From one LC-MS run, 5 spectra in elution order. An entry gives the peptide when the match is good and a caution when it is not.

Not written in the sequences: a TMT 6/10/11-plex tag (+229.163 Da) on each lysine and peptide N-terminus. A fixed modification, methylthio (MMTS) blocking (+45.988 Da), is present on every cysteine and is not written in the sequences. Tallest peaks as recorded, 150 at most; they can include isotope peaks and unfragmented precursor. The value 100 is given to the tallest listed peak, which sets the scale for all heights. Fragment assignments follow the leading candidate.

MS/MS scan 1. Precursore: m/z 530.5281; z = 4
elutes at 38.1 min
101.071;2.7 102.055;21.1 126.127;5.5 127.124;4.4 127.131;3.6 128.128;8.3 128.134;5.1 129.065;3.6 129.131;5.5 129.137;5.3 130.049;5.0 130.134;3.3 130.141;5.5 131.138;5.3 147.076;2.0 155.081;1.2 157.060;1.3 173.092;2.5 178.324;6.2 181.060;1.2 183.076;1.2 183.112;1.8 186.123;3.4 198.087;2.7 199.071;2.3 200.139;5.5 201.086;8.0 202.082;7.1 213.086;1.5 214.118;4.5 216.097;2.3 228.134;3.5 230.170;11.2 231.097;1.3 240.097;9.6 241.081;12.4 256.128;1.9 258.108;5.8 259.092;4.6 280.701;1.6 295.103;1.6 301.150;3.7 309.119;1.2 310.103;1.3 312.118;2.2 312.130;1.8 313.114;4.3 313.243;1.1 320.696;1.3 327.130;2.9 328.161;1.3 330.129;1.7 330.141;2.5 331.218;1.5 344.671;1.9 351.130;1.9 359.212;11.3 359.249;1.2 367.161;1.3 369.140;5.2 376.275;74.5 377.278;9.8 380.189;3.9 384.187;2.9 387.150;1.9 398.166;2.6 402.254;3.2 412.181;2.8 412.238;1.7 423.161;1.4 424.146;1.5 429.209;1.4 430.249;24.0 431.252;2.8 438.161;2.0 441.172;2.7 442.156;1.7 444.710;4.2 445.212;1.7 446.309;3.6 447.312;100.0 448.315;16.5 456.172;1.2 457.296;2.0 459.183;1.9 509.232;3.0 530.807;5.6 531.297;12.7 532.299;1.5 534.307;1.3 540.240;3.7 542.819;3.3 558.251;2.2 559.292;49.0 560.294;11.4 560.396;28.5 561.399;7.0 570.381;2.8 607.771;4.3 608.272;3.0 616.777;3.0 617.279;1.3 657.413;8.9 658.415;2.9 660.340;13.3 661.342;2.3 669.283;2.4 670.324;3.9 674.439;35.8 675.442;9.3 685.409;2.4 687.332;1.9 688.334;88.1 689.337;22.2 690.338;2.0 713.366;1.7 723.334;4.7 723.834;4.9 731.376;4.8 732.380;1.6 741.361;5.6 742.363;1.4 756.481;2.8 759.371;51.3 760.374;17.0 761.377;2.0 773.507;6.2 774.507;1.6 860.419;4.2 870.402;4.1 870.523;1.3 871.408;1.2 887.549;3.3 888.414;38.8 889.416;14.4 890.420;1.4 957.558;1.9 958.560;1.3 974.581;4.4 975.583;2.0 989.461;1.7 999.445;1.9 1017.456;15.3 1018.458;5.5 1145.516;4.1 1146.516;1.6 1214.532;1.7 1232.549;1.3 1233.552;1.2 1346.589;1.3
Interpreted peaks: y1 = 376.275; y2 = 447.312; y3 = 560.396; y3++ = 280.701; y4 = 674.439; y5 = 773.507; y6 = 887.549; y7 = 974.581; b1 = 359.212; b2 = 430.249; b3 = 559.292; b4 = 688.334; b5 = 759.371; b6 = 888.414; b7 = 1017.456; b8 = 1145.516; b9 = 1232.549; b10 = 1346.589; y1-NH3 = 359.249; y4-NH3 = 657.413; y5-NH3 = 756.481; y6-NH3 = 870.523; y7-NH3 = 957.558; y8-H2O++ = 542.819; b2-H2O = 412.238; b4-H2O = 670.324; b5-H2O = 741.361; b6-H2O = 870.402; b7-H2O = 999.445; b9-H2O = 1214.532; a1 = 331.218; a2 = 402.254; a4 = 660.340; a5 = 731.376; a6 = 860.419; a7 = 989.461; int(AE-CO) = 173.092; int(AE-H2O) = 183.076; int(NV-CO) = 186.123; int(QS-H2O) = 198.087; int(NL-CO) = 200.139; int(AE) = 201.086; int(SN) = 202.082; int(NV) = 214.118; int(QS) = 216.097; int(NL) = 228.134; int(EE-CO) = 231.097; int(EQ-H2O) = 240.097; int(EE-H2O) = 241.081; int(EQ) = 258.108; int(EE) = 259.092; int(SNV) = 301.150; int(AEE-H2O) = 312.118; int(QSN-H2O) = 312.130; int(NVN) = 328.161; int(AEE) = 330.129; int(QSN) = 330.141; int(EEQ-H2O) = 369.140; int(EEQ) = 387.150; int(QSNV) = 429.209; int(EQSN) = 459.183; Imm-Q = 101.071; Imm-E = 102.055; cleaved tag = 230.170; tag reporter = 126.127; tag reporter = 127.124; tag reporter = 127.131; tag reporter = 128.128; tag reporter = 128.134; tag reporter = 129.131; tag reporter = 129.137; tag reporter = 130.134; tag reporter = 130.141; tag reporter = 131.138; y1 iso1 = 377.278; b2 iso1 = 431.252; y2 iso1 = 448.315; b3 iso1 = 560.294; y3 iso1 = 561.399; y4-NH3 iso1 = 658.415; a4 iso1 = 661.342; y4 iso1 = 675.442; b4 iso1 = 689.337; b4 iso2 = 690.338; a5 iso1 = 732.380; b5-H2O iso1 = 742.363; b5 iso1 = 760.374; b5 iso2 = 761.377; y5 iso1 = 774.507; b6-H2O iso1 = 871.408; b6 iso1 = 889.416; b6 iso2 = 890.420; y7-NH3 iso1 = 958.560; y7 iso1 = 975.583; b7 iso1 = 1018.458; b8 iso1 = 1146.516; b9 iso1 = 1233.552
Candidates, best first:
#1 Q[Deamidated]AEEAEEQSNVNLAK [99%]
Mods: deamidation on Q1
Bonds covered: 14 of 14

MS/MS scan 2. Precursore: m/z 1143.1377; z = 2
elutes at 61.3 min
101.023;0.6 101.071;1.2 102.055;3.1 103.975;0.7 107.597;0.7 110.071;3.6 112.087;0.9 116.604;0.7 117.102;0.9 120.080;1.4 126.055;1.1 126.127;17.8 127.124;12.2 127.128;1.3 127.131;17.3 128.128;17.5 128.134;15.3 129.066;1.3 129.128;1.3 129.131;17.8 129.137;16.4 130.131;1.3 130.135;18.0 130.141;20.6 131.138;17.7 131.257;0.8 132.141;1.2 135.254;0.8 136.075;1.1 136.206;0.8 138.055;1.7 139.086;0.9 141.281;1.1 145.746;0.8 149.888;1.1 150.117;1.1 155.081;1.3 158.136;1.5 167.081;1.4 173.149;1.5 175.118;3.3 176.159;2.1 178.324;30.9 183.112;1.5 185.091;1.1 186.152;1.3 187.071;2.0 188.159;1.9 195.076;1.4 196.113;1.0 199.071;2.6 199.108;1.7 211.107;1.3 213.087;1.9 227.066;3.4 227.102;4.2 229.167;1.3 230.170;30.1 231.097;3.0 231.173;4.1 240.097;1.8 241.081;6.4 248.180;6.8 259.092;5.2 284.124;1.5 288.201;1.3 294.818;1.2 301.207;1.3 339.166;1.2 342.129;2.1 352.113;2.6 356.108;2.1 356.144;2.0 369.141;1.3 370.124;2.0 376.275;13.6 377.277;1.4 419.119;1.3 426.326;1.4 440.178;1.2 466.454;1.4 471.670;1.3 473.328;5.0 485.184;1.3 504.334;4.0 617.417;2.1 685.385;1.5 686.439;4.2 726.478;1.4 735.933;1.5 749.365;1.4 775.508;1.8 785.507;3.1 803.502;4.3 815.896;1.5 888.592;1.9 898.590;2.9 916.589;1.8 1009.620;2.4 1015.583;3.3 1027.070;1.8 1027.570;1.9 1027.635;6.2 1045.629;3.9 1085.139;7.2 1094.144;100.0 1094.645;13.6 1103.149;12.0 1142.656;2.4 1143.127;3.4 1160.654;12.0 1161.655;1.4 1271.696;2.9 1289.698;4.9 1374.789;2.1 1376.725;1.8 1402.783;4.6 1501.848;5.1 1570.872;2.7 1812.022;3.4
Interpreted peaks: y1 = 376.275; y2 = 504.334; y3 = 617.417; y5 = 803.502; y6 = 916.589; y7 = 1045.629; y8 = 1160.654; y9 = 1289.698; y10 = 1402.783; y4-H2O = 686.439; y5-H2O = 785.507; y6-H2O = 898.590; y7-H2O = 1027.635; y9-H2O = 1271.696; Imm-Q = 101.071; Imm-E = 102.055; cleaved tag = 230.170; tag reporter = 126.127; tag reporter = 127.124; tag reporter = 127.128; tag reporter = 127.131; tag reporter = 128.128; tag reporter = 128.134; tag reporter = 129.128; tag reporter = 129.131; tag reporter = 129.137; tag reporter = 130.131; tag reporter = 130.135; tag reporter = 130.141; tag reporter = 131.138; tag reporter iso1 = 132.141; cleaved tag iso1 = 231.173; y1 iso1 = 377.277; y8 iso1 = 1161.655
Candidates, best first:
#1 S[Phospho]KQLEDELVSLQK via the M+1 peak [80%]
#2 S[Phospho]KQ[Deamidated]LEDELVSLQK [20%]
A deamidated peptide is hard to tell from a heavier isotope of the unmodified one.

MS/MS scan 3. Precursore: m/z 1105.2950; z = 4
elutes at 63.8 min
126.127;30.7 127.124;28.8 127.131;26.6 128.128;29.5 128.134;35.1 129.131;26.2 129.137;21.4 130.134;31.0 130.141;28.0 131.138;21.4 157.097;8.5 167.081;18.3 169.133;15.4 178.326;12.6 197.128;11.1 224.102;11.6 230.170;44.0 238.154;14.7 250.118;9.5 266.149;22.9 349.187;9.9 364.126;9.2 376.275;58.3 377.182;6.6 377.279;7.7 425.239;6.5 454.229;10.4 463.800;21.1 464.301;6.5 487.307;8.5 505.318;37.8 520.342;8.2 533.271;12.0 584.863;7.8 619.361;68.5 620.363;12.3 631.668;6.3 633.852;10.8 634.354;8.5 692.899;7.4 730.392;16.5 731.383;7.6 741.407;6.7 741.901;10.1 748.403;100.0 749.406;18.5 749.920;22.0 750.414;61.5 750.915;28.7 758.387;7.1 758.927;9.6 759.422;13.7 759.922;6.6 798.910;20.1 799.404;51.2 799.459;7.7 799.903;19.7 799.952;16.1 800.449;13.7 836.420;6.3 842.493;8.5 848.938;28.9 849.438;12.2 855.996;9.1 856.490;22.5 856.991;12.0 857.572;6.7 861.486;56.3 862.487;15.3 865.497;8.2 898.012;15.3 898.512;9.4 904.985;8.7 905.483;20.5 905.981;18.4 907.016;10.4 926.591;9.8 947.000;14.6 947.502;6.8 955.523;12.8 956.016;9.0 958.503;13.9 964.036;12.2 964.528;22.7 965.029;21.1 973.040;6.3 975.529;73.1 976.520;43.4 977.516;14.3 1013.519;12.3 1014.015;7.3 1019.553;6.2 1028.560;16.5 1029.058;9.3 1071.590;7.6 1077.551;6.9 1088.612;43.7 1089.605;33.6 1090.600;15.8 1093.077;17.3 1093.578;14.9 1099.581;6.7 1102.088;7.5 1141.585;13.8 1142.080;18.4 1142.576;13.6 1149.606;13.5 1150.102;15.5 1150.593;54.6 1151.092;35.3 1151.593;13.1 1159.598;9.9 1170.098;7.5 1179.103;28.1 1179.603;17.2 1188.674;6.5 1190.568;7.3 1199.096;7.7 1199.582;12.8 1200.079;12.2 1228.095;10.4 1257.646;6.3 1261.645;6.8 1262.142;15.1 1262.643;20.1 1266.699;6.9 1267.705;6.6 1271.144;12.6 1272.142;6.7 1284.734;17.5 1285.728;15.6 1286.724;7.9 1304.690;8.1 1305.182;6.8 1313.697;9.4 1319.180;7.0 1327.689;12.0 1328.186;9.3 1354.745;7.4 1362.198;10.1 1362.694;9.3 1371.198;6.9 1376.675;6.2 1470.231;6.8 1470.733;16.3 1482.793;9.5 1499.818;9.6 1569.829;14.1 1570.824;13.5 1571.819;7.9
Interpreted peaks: y1 = 376.275; y2 = 505.318; y3 = 619.361; y4 = 748.403; y5 = 861.486; y6 = 975.529; y7 = 1088.612; y9 = 1284.734; b3 = 857.572; b6 = 1266.699; b6++ = 633.852; b9++ = 799.404; b9+++ = 533.271; b10++ = 848.938; b11++ = 905.483; b15++ = 1141.585; b16++ = 1199.096; y2-H2O = 487.307; y4-H2O = 730.392; y4-NH3 = 731.383; y6-NH3 = 958.503; y7-NH3 = 1071.590; y12-H3PO4 = 1569.829; y23-H3PO4++ = 1362.198; b4-H3PO4 = 926.591; b4-H3PO4++ = 463.800; b5-H3PO4++ = 520.342; b6-H3PO4++ = 584.863; b8-H3PO4++ = 692.899; b9-H3PO4 = 1499.818; b9-H3PO4++ = 750.414; b10-H3PO4++ = 799.952; b11-H3PO4++ = 856.490; b12-H3PO4++ = 907.016; b12-H2O++ = 947.000; b13-H3PO4++ = 964.036; b16-NH3++ = 1190.568; int(PV-CO) = 169.133; int(PV) = 197.128; int(S[Phospho]PV) = 364.126; cleaved tag = 230.170; tag reporter = 126.127; tag reporter = 127.124; tag reporter = 127.131; tag reporter = 128.128; tag reporter = 128.134; tag reporter = 129.131; tag reporter = 129.137; tag reporter = 130.134; tag reporter = 130.141; tag reporter = 131.138; y1 iso1 = 377.279; b4-H3PO4++ iso1 = 464.301; y3 iso1 = 620.363; b6++ iso1 = 634.354; y4 iso1 = 749.406; b9-H3PO4++ iso1 = 750.915; b9++ iso1 = 799.903; b10-H3PO4++ iso1 = 800.449; b10++ iso1 = 849.438; b11-H3PO4++ iso1 = 856.991; y5 iso1 = 862.487; b11++ iso1 = 905.981; b12-H2O++ iso1 = 947.502; b15++ iso1 = 1142.080; b15++ iso2 = 1142.576; b6 iso1 = 1267.705; y9 iso1 = 1285.728; y9 iso2 = 1286.724; y23-H3PO4++ iso1 = 1362.694; y12-H3PO4 iso1 = 1570.824; y12-H3PO4 iso2 = 1571.819
Candidates, best first:
#1 KRNS[Phospho]LESQ[Deamidated]DVLTNQEDGPSISES[Phospho]PVLNIENEK [90%]
Mods: phosphorylation on S4, deamidation on Q8 and phosphorylation on S23
Bonds covered: 15 of 31

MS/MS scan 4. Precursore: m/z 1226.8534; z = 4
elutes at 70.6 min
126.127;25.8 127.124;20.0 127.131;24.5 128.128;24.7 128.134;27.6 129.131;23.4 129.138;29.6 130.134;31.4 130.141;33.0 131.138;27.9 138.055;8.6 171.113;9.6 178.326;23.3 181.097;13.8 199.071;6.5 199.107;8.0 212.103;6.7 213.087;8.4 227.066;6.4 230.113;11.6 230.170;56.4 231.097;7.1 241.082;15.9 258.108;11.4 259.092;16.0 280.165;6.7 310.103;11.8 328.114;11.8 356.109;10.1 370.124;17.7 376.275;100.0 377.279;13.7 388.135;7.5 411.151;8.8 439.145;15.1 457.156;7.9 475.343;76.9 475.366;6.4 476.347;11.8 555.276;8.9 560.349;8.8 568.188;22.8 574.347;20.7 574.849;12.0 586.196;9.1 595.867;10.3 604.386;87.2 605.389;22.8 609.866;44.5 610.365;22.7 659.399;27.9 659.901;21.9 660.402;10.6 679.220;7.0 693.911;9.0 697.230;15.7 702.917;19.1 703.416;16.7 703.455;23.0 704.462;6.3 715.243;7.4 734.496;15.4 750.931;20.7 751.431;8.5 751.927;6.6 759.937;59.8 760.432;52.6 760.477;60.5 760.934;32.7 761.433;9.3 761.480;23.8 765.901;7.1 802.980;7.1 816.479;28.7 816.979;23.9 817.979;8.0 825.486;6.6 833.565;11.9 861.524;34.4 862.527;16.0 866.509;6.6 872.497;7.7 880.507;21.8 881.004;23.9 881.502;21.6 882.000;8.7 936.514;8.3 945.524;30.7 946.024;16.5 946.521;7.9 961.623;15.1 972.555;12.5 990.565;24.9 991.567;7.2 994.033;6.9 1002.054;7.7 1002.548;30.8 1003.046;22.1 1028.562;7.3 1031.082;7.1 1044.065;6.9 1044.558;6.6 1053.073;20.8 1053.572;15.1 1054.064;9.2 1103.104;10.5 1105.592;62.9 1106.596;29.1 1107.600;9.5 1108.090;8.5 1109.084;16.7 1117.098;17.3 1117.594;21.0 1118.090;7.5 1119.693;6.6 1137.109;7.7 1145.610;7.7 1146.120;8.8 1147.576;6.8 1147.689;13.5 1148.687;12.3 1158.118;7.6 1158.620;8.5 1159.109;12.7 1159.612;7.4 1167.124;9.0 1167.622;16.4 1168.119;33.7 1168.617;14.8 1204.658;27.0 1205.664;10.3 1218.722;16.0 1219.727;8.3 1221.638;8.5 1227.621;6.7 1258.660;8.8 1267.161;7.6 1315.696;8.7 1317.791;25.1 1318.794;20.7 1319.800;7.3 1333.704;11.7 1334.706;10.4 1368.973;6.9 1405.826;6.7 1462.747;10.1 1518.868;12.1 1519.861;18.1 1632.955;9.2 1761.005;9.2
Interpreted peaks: y1 = 376.275; y2 = 475.343; y3 = 604.386; y4 = 703.455; y5 = 760.477; y6 = 861.524; y7 = 990.565; y8 = 1105.592; y9 = 1204.658; y10 = 1333.704; y11 = 1462.747; b2 = 734.496; b3 = 833.565; b4 = 961.623; b6 = 1147.689; b6++ = 574.347; b7 = 1218.722; b7++ = 609.866; b8 = 1317.791; b8++ = 659.399; b9++ = 702.917; b10 = 1518.868; b10++ = 759.937; b11++ = 816.479; b12++ = 880.507; b14++ = 1002.548; b15++ = 1053.073; b16++ = 1117.098; b17++ = 1167.622; y7-H2O = 972.555; y10-H2O = 1315.696; b9-H2O++ = 693.911; b10-H2O++ = 750.931; b13-NH3++ = 936.514; b14-NH3++ = 994.033; b15-H2O++ = 1044.065; a6 = 1119.693; int(AV) = 171.113; int(TP-H2O) = 181.097; int(TP) = 199.107; int(TQ-H2O) = 212.103; int(ET-H2O) = 213.087; int(TQ) = 230.113; int(ET) = 231.097; int(EE-H2O) = 241.082; int(QE) = 258.108; int(EE) = 259.092; int(EEE-H2O) = 370.124; int(EEE) = 388.135; int(PTVQE) = 555.276; cleaved tag = 230.170; tag reporter = 126.127; tag reporter = 127.124; tag reporter = 127.131; tag reporter = 128.128; tag reporter = 128.134; tag reporter = 129.131; tag reporter = 129.138; tag reporter = 130.134; tag reporter = 130.141; tag reporter = 131.138; y1 iso1 = 377.279; y2 iso1 = 476.347; b6++ iso1 = 574.849; y3 iso1 = 605.389; b7++ iso1 = 610.365; b8++ iso1 = 659.901; b8++ iso2 = 660.402; b9++ iso1 = 703.416; y4 iso1 = 704.462; b10-H2O++ iso1 = 751.431; b10-H2O++ iso2 = 751.927; b10++ iso1 = 760.432; b10++ iso2 = 760.934; b10++ iso3 = 761.433; y5 iso1 = 761.480; b11++ iso1 = 816.979; y6 iso1 = 862.527; b12++ iso1 = 881.004; b12++ iso2 = 881.502; b12++ iso3 = 882.000; y7 iso1 = 991.567; b14++ iso1 = 1003.046; b15-H2O++ iso1 = 1044.558; b15++ iso1 = 1053.572; b15++ iso2 = 1054.064; y8 iso1 = 1106.596; y8 iso2 = 1107.600; b16++ iso1 = 1117.594; b16++ iso2 = 1118.090; b6 iso1 = 1148.687; b17++ iso1 = 1168.119; b17++ iso2 = 1168.617; y9 iso1 = 1205.664; b7 iso1 = 1219.727; b8 iso1 = 1318.794; b8 iso2 = 1319.800; y10 iso1 = 1334.706; b10 iso1 = 1519.861
Candidates, best first:
#1 FKVQGEAVSNIQEN[Deamidated]TQTPTVQEES[Phospho]EEEEVDETGVEVK [40%]
#2 FKVQGEAVSNIQ[Deamidated]ENTQTPTVQEES[Phospho]EEEEVDETGVEVK [20%]
#3 FKVQGEAVSNIQENTQT[Phospho]PTVQEESEEEEVDETGVEVK via the M+1 peak [10%]
#4 none of these [30%]

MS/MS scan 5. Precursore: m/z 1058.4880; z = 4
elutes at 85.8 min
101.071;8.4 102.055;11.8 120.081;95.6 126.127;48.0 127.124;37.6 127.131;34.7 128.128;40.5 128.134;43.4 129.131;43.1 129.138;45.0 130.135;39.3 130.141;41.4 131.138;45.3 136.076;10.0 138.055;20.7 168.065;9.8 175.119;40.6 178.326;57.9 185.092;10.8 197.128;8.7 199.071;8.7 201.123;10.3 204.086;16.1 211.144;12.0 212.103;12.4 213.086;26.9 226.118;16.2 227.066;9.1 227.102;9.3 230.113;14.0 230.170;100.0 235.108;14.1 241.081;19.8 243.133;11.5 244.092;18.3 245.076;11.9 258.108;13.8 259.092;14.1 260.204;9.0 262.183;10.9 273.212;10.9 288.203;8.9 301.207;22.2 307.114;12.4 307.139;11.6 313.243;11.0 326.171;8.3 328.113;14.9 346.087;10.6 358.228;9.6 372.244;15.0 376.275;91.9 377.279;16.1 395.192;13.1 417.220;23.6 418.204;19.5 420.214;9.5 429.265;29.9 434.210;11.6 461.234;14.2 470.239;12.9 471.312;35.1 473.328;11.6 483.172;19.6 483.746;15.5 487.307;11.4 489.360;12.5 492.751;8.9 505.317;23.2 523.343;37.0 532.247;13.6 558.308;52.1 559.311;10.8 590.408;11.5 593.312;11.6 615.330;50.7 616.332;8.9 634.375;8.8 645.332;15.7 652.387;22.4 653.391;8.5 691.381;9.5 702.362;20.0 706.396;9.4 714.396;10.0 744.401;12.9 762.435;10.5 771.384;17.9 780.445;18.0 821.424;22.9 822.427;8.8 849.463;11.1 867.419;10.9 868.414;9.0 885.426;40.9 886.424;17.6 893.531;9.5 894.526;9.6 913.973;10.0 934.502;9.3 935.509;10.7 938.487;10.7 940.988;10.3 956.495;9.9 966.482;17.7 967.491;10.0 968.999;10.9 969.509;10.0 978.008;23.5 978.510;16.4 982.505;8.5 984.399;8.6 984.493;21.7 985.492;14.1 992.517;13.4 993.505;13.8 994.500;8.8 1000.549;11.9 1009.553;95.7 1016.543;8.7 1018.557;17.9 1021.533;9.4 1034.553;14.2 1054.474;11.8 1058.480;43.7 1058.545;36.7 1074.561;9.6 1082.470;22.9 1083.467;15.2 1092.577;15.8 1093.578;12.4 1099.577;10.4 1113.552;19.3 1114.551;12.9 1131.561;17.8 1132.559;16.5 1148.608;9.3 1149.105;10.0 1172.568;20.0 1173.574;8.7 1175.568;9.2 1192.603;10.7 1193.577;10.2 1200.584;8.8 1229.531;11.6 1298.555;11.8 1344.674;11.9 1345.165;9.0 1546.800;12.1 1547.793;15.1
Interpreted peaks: y1 = 175.119; y3 = 417.220; y4 = 532.247; y5 = 645.332; y6 = 744.401; y8 = 992.517; y10 = 1192.603; y14++ = 978.008; y15++ = 1034.553; b1 = 301.207; b2 = 358.228; b3 = 429.265; b4 = 558.308; b5 = 615.330; b6 = 702.362; b9 = 1082.470; b10 = 1229.531; y10-NH3 = 1175.568; y14-H2O++ = 968.999; b7-H3PO4 = 771.384; b8-H3PO4 = 885.426; b9-H3PO4 = 984.493; b10-H3PO4 = 1131.561; b11-H3PO4 = 1298.555; a1 = 273.212; a9 = 1054.474; int(GAE) = 258.108; int(EFK) = 634.375; Imm-Q = 101.071; Imm-E = 102.055; Imm-F = 120.081; cleaved tag = 230.170; tag reporter = 126.127; tag reporter = 127.124; tag reporter = 127.131; tag reporter = 128.128; tag reporter = 128.134; tag reporter = 129.131; tag reporter = 129.138; tag reporter = 130.135; tag reporter = 130.141; tag reporter = 131.138; b4 iso1 = 559.311; b5 iso1 = 616.332; b8-H3PO4 iso1 = 886.424; y14-H2O++ iso1 = 969.509; y14++ iso1 = 978.510; b9-H3PO4 iso1 = 985.492; b9 iso1 = 1083.467; b10-H3PO4 iso1 = 1132.559
Candidates, best first:
#1 AGAEGSS[Phospho]NVFS[Phospho]M[Oxidation]FDQTQIQ[Deamidated]EFKEAFTVIDQNR via the M+1 peak [50%]
#2 AGAEGSS[Phospho]NVFS[Phospho]M[Oxidation]FDQTQIQEFKEAFTVIDQNR via the M+2 peak [25%]
#3 AGAEGSS[Phospho]NVFSM[Oxidation]FDQT[Phospho]QIQEFKEAFTVIDQNR via the M+2 peak [10%]
#4 none of these [15%]

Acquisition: The origin of the sample is Mus musculus. Sample conditions: strain: C57BL/6J; material: quadriceps muscle; extract: TiO2 phosphopeptide enrichment (acetyl-lysine flow-through); sex: female; mixed groups: young, aged, aged + Corylin, pooled reference. Digestion enzyme: trypsin. Source instrument: Orbitrap Fusion Lumos.